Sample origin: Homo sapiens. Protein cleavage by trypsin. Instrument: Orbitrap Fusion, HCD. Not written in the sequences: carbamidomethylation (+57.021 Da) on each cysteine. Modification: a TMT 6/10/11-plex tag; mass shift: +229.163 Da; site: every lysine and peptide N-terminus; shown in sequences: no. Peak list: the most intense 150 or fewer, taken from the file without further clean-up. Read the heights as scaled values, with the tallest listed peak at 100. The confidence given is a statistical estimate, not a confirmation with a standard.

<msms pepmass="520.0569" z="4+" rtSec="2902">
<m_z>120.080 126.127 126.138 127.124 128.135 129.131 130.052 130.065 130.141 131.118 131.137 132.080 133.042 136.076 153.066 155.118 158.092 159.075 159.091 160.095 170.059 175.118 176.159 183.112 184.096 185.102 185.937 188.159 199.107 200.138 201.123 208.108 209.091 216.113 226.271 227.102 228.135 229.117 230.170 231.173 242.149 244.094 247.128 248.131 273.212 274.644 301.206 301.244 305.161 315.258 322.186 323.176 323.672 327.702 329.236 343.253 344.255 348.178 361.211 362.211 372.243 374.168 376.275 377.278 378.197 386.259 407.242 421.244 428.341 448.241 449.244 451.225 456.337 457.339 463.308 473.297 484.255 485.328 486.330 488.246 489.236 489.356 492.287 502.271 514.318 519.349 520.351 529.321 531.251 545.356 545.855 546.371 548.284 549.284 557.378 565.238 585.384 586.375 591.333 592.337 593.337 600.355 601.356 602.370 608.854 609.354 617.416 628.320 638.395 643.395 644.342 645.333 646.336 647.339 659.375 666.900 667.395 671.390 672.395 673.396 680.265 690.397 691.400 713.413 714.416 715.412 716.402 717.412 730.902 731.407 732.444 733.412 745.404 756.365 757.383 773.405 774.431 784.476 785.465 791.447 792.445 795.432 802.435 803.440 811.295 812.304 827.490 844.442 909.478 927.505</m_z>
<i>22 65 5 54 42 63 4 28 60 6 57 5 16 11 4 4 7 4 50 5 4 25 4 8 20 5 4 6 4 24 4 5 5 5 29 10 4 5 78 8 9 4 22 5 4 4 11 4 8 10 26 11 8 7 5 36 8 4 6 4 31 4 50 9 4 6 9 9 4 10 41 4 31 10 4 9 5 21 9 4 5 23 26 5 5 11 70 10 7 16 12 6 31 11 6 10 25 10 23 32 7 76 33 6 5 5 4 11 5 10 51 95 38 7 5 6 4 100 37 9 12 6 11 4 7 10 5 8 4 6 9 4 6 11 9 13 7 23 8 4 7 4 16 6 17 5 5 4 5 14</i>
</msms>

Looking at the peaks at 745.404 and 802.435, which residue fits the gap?
Gap of 57.031 observed, consistent with residue mass 57.021 for glycine (G).

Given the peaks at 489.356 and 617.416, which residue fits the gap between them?
They sit 128.060 apart, and that matches glutamine (Q) (residue mass 128.059).

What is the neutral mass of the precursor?
By the relation M = (m/z − 1.00728) × 4, M is 2076.198 Da.

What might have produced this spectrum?
- LIECGWKDQLK - almost certain

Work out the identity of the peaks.
tag reporter: 126.13
tag reporter: 127.12
tag reporter: 128.14
tag reporter: 129.13
tag reporter: 130.14
tag reporter: 131.14
immonium C(cam): 133.04
immonium W: 159.09
immonium W iso1: 160.10
whole tag: 230.17
whole tag iso1: 231.17
a1: 315.26
b1: 343.25
b1 iso1: 344.26
y1: 376.28
y1 iso1: 377.28
a2: 428.34
b2: 456.34
b2 iso1: 457.34
y2: 489.36
y5++: 545.36
y5++ iso1: 545.86
a3: 557.38
b3: 585.38
y3: 617.42
y6++: 638.40
y7++: 666.90
y4-NH3: 715.41
a4: 717.41
b8++: 730.90
b8++ iso1: 731.41
y4: 732.44
b4: 745.40
a5: 774.43
b5: 802.44
b5 iso1: 803.44

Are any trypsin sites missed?
Uncut after K7; total 1.

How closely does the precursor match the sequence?
Error in ppm: -1.2 (calculated m/z 520.0575).